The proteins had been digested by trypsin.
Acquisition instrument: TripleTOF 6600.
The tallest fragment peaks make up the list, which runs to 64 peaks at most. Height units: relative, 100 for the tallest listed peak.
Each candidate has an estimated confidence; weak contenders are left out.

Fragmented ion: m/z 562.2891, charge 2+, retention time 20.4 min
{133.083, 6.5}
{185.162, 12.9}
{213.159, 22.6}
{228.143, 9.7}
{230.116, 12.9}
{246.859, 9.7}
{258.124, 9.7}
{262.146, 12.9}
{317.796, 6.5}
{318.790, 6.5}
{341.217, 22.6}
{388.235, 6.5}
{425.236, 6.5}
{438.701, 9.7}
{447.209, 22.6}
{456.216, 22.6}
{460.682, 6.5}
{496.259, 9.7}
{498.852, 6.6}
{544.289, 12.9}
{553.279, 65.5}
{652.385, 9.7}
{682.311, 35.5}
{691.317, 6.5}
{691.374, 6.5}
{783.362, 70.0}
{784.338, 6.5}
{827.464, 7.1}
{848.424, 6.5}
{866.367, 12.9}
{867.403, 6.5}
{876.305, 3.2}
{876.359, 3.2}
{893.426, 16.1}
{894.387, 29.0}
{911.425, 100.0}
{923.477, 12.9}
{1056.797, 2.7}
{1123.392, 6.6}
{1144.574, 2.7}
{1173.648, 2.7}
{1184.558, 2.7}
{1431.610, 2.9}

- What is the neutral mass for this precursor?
  The m/z less the proton mass (1.00728), all multiplied by 2, is 1122.564 Da.

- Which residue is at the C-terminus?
  Residue: arginine (R).

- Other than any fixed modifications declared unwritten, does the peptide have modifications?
  No reportable modification.

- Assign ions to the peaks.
  262.15	y2
496.26	y4
553.28	y5
682.31	y6
783.36	y7
911.43	y8
456.22	y8^2
213.16	b2
341.22	b3
893.43	y8-H2O
894.39	y8-NH3
447.21	y8-H2O^2
425.24	b4-NH3
185.16	a2

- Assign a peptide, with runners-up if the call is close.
  LVQTEGSFSR (confidence 99%)

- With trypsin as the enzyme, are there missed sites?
  None present.

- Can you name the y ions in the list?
  y2, y4, y5, y6, y7 and y8.